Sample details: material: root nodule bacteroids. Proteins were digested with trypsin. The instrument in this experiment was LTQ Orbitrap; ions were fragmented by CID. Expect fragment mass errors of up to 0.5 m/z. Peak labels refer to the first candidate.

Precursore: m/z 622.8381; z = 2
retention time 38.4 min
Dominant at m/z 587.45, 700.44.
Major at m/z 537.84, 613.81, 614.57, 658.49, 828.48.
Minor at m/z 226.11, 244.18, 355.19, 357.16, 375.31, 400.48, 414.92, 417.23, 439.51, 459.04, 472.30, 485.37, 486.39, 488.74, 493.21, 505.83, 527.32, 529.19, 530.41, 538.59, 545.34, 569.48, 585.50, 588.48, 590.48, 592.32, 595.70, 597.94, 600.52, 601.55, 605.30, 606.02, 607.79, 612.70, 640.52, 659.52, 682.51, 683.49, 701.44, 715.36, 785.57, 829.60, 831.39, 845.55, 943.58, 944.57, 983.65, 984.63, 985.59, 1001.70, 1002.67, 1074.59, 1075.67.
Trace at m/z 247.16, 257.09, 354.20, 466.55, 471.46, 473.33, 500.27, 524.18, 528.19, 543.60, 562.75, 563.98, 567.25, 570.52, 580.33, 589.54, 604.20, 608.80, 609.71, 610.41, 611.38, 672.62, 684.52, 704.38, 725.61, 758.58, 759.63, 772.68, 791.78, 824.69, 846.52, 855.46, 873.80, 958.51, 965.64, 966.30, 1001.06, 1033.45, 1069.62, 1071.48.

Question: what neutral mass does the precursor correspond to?
Using (m/z − 1.00728) × 2, the mass is 1243.662 Da.

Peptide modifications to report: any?
None to report.

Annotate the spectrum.
y2-18 at 226.11; y2 at 244.18; y8^2+ at 414.92; b4 at 417.23; y9^2+ at 472.30; y4 at 473.33; b5-18 at 527.32; y5 at 530.41; y10^2+ at 537.84; b5 at 545.34; y6 at 587.45; y6 13C at 588.48; precursor-18^2+ at 613.81; b6 at 658.49; b6 13C at 659.52; y7-18 at 682.51; y7 at 700.44; y7 13C at 701.44; b7 at 715.36; y8 at 828.48; y8 13C at 829.60; a9 at 845.55; b9-18 at 855.46; y9 at 943.58; y9 13C at 944.57; b10-17 at 984.63; b10 at 1001.70; b10 13C at 1002.67; y10 at 1074.59; y10 13C at 1075.67

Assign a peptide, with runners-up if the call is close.
AVMDKIGGTQPK
Confidence in the match: almost certain, 99%
Could also be: nothing close

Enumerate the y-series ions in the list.
y2, y4, y5, y6, y7, y8, y9 and y10.

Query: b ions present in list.
b4, b5, b6, b7 and b10.